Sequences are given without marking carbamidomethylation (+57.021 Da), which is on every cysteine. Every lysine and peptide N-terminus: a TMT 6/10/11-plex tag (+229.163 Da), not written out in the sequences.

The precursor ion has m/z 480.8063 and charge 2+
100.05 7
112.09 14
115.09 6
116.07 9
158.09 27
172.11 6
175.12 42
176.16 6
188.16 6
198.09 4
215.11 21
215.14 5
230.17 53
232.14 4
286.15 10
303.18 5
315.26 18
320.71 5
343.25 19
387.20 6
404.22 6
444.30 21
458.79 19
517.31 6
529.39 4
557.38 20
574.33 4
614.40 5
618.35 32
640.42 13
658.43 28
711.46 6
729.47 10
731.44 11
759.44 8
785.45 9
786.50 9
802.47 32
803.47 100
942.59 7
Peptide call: ITLTAGR (secure, 99%)
Modified residues: only the fixed ones; Molecular formula: C39[13C]4H78N11[15N]O12; Monoisotopic mass: 959.5967 Da; Error: +1.4 ppm; Intensity explained: 59%; Precursor neutral mass: 959.598 Da; Order not shown by the fragments: none
Peak annotations:
* 112.09 = R-NH3 immonium
* 158.09 = y1-NH3
* 175.12 = y1
* 215.11 = y2-NH3
* 215.14 = int. TL
* 230.17 = tag ion
* 232.14 = y2
* 286.15 = y3-NH3
* 303.18 = y3
* 315.26 = a1
* 343.25 = b1
* 387.20 = y4-NH3
* 404.22 = y4
* 444.30 = b2
* 517.31 = y5
* 529.39 = a3
* 557.38 = b3
* 618.35 = y6
* 640.42 = b4-H2O
* 658.43 = b4
* 711.46 = b5-H2O
* 729.47 = b5

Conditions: The origin of the sample is Nematostella vectensis. The sample: material: decellularized mesoglea (extracellular matrix). The digest was prepared with trypsin. These spectra were measured on Q Exactive.